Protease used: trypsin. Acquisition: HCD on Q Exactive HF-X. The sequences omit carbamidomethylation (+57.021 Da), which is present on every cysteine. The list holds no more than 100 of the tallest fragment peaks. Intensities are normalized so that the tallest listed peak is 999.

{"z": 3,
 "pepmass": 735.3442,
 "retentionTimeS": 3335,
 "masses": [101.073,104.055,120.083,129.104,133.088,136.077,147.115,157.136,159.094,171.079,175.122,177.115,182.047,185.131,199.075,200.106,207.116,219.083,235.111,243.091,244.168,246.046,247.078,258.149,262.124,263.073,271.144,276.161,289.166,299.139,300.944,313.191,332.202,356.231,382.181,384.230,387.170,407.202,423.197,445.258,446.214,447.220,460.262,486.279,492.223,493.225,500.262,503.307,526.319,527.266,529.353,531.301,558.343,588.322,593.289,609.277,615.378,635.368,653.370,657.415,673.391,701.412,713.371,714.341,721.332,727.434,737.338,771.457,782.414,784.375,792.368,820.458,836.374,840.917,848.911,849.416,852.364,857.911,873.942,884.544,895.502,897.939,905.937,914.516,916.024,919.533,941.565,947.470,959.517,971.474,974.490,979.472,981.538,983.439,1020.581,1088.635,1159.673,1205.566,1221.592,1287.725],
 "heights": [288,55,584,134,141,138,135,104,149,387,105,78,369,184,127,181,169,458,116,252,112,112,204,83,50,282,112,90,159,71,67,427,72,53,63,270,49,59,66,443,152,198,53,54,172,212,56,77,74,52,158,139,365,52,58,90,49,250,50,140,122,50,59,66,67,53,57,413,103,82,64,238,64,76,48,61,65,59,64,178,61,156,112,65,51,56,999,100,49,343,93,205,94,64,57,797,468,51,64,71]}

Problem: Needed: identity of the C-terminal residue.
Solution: K, that is, lysine.

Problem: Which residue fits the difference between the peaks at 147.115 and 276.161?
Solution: Gap 129.046: glutamate (E), residue mass 129.043.

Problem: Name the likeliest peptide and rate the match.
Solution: DM[+15.9949]FNLRPTTEFDQWMEK (90%); else DMFNLRPTTEFDQWM[+15.9949]EK (5%)
The fragments leave the site open.

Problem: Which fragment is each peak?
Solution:
- 120.08: imm. F
- 971.47: y15^2
- 101.07: imm. Q
- 263.07: b2
- 492.22: y7^2
- 897.94: y14^2
- 159.09: imm. W
- 147.12: y1
- 129.10: y1-18
- 199.08: b2-64
- 276.16: y2
- 258.15: y2-18
- 784.38: y12^2
- 840.92: y13^2
- 983.44: y7
- 836.37: y6
- 407.20: y3
- 593.29: y4
- 104.06: imm. M
Probable co-eluting peptide: AYFLEHVNPNTVFFHTLR, charge 3, m/z 735.72; its peaks: y1 175.12, b2 235.11, b3 382.18, y4 526.32, y5 673.39, y6 820.46, y7 919.53, b8 974.49, y8 1020.58